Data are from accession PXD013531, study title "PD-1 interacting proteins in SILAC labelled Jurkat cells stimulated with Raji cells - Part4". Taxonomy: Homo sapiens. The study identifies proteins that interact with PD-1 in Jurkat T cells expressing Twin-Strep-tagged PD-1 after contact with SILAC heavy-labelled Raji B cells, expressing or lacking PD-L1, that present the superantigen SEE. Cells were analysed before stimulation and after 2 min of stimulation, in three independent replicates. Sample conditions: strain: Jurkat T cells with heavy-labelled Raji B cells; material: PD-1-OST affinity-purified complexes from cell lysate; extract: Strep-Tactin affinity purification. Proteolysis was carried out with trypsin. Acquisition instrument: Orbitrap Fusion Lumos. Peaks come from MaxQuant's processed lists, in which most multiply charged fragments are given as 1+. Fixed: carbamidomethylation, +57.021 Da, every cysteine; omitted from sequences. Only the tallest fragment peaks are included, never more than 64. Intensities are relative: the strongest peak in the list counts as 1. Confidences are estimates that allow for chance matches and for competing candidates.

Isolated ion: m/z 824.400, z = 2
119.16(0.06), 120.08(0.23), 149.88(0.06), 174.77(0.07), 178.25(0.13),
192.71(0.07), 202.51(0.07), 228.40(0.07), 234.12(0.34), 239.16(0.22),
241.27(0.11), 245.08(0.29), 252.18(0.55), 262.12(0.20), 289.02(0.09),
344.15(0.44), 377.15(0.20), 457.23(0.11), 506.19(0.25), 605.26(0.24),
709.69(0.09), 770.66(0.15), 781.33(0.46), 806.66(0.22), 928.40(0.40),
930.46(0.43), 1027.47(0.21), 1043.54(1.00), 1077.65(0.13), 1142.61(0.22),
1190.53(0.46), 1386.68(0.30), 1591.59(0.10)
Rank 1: NFDEVISCFANVPK[Label:13C(6)15N(2)]
Probability: 90%
PTMs: a heavy SILAC label on K14
Chemical formula: C67[13C]6H110N16[15N]2O23S
Calculated mass: 1646.7854 Da
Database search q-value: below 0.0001
Protein's organism: Homo sapiens
Stretches of unproven order: N1-F2, S7-V12, P13-K14
Ions assigned:
119.16(0.06) = ?, 120.08(0.23) = F immonium, 149.88(0.06) = ?, 174.77(0.07) = ?, 178.25(0.13) = ?,
192.71(0.07) = ?, 202.51(0.07) = ?, 228.40(0.07) = ?, 234.12(0.34) = a2, 239.16(0.22) = ?,
241.27(0.11) = ?, 245.08(0.29) = int(DE), 252.18(0.55) = y2, 262.12(0.20) = b2, 289.02(0.09) = ?,
344.15(0.44) = int(DEV), 377.15(0.20) = b3, 457.23(0.11) = int(DEVI), 506.19(0.25) = b4, 605.26(0.24) = b5,
709.69(0.09) = ?, 770.66(0.15) = ?, 781.33(0.46) = ?, 806.66(0.22) = ?, 928.40(0.40) = ?,
930.46(0.43) = y8, 1027.47(0.21) = ?, 1043.54(1.00) = y9, 1077.65(0.13) = ?, 1142.61(0.22) = y10,
1190.53(0.46) = ?, 1386.68(0.30) = y12, 1591.59(0.10) = ?